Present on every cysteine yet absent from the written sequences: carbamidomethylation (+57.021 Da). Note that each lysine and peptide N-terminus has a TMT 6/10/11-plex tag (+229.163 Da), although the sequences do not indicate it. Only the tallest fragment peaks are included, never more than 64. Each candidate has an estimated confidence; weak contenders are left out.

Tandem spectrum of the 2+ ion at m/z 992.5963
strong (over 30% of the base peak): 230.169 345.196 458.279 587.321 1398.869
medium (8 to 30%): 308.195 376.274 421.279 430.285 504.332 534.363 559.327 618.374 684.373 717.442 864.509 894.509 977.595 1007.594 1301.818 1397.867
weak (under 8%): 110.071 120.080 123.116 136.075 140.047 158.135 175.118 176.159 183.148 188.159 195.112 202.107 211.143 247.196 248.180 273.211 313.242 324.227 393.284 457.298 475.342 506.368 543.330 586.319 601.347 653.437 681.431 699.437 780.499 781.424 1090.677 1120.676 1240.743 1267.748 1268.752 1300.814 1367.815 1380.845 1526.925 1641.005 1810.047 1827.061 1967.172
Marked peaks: y1 +K 376.274, y2 +Q 504.332, y3 +N 618.374, y4 +V 717.442, y5 +F 864.509, y6 +I 977.595, y7 +I 1090.677, y9 +PI 1300.814, y10 +P 1397.867, y10++ 699.437, b1 +D 345.196, b2 +L 458.279, b3 +E 587.321, b4 +P 684.373, b5 +P 781.424, b6 +I 894.509, b7 +I 1007.594, b8 +I 1120.676, b9 +F 1267.748, y3-NH3 601.347, y10-NH3 1380.845, a2 430.285, a3 559.327, PI-CO internal 183.148, PP internal 195.112, PI internal 211.143, PPI internal 308.195, PII internal 324.227, PPII internal 421.279, PPIII internal 534.363, PPIIIF internal 681.431, imm(F) 120.080, intact tag 230.169
Proposed sequence: DLEPPIIIFVNQK (0.99)
Modifications: only the fixed ones
Calculated mass: 1983.1810 Da
Explained intensity: 76%
Bonds covered: 12 of 12
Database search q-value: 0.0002
Protein: Probable ATP-dependent RNA helicase DDX23 (NEMVEDRAFT_v1g228991, A7RYA5)

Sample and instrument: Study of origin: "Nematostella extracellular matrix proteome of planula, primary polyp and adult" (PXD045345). The biological material was derived from Nematostella vectensis. Sample details: material: decellularized mesoglea (extracellular matrix). The peptides come from proteins digested with trypsin. MS/MS acquired on Q Exactive.